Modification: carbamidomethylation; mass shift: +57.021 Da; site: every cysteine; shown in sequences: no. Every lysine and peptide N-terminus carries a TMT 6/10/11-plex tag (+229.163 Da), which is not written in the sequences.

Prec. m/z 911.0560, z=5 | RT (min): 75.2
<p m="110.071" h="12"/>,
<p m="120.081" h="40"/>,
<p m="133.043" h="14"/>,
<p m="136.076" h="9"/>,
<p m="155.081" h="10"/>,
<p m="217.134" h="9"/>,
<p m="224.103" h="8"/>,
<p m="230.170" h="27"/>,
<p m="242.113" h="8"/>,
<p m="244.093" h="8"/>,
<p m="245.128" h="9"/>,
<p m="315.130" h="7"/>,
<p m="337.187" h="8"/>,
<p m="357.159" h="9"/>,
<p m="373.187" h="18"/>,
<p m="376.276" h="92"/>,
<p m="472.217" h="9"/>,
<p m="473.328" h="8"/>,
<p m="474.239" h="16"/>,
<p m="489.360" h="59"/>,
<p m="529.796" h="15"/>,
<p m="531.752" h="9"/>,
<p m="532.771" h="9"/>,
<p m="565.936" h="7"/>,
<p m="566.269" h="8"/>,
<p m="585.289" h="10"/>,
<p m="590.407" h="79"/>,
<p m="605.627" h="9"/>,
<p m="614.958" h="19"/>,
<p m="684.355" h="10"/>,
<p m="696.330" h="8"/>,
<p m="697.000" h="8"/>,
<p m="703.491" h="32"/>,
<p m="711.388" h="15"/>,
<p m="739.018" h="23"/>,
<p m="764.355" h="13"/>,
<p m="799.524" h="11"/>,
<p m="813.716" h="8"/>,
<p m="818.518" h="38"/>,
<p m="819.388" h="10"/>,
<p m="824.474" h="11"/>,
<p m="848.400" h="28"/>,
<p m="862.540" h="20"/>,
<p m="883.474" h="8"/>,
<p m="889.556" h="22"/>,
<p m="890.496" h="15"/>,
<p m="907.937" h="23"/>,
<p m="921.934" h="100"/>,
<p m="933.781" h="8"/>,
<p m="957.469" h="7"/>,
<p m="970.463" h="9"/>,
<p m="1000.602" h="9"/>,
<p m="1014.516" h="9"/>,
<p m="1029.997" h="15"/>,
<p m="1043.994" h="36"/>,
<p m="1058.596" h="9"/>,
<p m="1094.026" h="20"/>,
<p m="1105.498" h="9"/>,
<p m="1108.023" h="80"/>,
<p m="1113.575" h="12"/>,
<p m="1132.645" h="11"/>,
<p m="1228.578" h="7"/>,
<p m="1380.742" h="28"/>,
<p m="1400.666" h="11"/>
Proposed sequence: EDGTWGTEHREPAFPFQPGSITEVCITFDQADLTIK
Estimated probability: 99%
Modified residues: only the fixed ones
Theoretical neutral mass: 4550.2470 Da
Precursor mass error: -0.7 ppm
Intensity explained: 73%
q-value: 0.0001
From protein: Galectin-1 (Lgals1, P16045)
Location: 65-100
Residues whose order the peaks leave open: E1-D2, G3-E8, H9-E11, P12-A13, P18-S20, I21-E23, V24-F28, D29-Q30
Labelled peaks:
immonium H 110.071
immonium F 120.081
immonium C(cam) 133.043
internal PG 155.081
internal FP-28 217.134
internal PGS-18 224.103
whole tag 230.170
internal PGS 242.113
internal DQ 244.093
internal FP 245.128
internal DQA 315.130
internal PFQ 373.187
y1 376.276
b2 474.239
y2 489.360
b13(3+) 565.936
b13(3+) iso1 566.269
internal PGSITE 585.289
y3 590.407
b14(3+) 614.958
b16(3+) 696.330
y4 703.491
b17(3+) 739.018
b11(2+) 764.355
y5 818.518
b20(3+) 819.388
b13(2+) 848.400
y6 889.556
b14(2+) 921.934
b23(3+) 933.781
b15(2+) 970.463
b16(2+) 1043.994
b8 1105.498
b17(2+) 1108.023
y8 1132.645
b20(2+) 1228.578

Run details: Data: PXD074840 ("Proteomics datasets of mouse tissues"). The sample was sourced from Mus musculus. Sample details: strain: C57BL/6N; sex: male and female mixed in TMT set. The proteins underwent trypsin digestion. Fragmentation: HCD; instrument: Orbitrap Exploris 240.